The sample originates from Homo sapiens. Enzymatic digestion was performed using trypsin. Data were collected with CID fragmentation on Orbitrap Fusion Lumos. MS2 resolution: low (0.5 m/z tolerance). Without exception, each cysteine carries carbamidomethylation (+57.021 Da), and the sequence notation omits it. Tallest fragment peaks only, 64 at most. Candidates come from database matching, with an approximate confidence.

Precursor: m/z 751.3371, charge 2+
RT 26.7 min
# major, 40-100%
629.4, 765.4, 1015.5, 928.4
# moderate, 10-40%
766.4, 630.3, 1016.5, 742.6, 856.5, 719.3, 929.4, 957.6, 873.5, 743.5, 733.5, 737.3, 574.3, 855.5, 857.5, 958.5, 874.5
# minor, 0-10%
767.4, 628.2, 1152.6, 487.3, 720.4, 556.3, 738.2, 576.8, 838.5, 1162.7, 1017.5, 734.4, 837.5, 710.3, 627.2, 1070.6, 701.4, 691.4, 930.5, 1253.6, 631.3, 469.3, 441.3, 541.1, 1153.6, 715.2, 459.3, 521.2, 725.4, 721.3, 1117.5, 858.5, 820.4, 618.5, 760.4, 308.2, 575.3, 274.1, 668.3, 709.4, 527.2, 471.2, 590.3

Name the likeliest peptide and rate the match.
  TFTHSYPFCWR (almost certain)

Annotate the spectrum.
ion	m/z
y3	521.2
y4	668.3
y5	765.4
y6	928.4
y7	1015.5
y8	1152.6
y8++	576.8
y9	1253.6
y9++	627.2
b4	487.3
b5	574.3
b6	737.3
b4-H2O	469.3
b5-H2O	556.3
b6-H2O	719.3
a4	459.3
a6	709.4
parent-H2O++	742.6
b5 M+1	575.3
b6-H2O M+1	720.4
b6 M+1	738.2
y5 M+1	766.4
y6 M+1	929.4
y7 M+1	1016.5
y8 M+1	1153.6

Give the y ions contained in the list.
y3, y4, y5, y6, y7, y8 and y9.

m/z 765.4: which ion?
m/z 765.4 corresponds to y5, i.e. the last 5 residues (PFCWR), charge 1+.

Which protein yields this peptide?
Isoleucine--tRNA ligase, cytoplasmic (IARS1, P41252), residues 392 to 402.